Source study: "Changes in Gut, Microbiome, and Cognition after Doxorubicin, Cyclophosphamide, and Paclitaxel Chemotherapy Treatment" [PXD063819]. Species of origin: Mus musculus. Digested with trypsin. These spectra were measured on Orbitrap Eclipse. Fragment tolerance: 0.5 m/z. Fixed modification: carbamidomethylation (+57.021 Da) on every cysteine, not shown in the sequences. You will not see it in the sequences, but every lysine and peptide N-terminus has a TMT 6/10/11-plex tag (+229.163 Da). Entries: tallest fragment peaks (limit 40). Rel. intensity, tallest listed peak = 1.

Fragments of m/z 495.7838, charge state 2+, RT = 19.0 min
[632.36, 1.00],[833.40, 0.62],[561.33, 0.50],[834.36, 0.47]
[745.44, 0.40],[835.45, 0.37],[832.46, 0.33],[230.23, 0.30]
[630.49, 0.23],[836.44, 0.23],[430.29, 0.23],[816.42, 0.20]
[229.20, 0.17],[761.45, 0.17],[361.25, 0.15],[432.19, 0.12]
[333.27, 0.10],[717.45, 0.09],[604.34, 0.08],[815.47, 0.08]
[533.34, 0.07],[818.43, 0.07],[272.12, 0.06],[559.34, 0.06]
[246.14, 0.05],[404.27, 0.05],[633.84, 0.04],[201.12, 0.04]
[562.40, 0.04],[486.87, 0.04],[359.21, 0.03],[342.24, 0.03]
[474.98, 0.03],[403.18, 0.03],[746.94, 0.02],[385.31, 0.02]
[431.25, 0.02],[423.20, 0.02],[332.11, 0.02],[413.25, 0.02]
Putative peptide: MAEAIAR
Reliability: 0.99
Backbone bonds with an ion: 6 of 6 | Organism: Mus musculus | Measured neutral mass: 989.553 Da | Residues the ladder does not order: none
Interpreted peaks: 632.36 b4, 561.33 b3, 745.44 b5, 630.49 y6, 430.29 y4, 816.42 b6, 229.20 y2-NH3, 361.25 b1, 432.19 b2, 333.27 a1, 717.45 a5, 604.34 a4, 533.34 a3, 559.34 y5, 246.14 y2, 404.27 a2, 562.40 b3 M+1, 486.87 precursor-H2O++, 359.21 y3, 342.24 y3-NH3, 431.25 y4 M+1, 413.25 y4-NH3